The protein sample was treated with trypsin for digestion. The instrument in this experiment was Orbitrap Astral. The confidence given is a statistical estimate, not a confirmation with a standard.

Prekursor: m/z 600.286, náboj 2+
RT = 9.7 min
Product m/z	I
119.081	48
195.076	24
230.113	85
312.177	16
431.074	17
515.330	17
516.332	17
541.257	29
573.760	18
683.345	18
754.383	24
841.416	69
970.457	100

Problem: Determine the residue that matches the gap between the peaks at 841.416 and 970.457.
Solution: The spacing comes out at 129.041. That corresponds to glutamate (E), residue mass 129.043.

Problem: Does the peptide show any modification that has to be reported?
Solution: No, nothing to report.

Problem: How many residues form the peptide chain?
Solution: The peptide has 10 residues.

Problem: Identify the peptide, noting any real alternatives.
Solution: TQESAEEIHR (confident)

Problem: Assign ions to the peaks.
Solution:
970.457 y(8)
230.113 b(2)
841.416 y(7)
754.383 y(6)
683.345 y(5)
312.177 y(2)

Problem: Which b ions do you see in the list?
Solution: b2.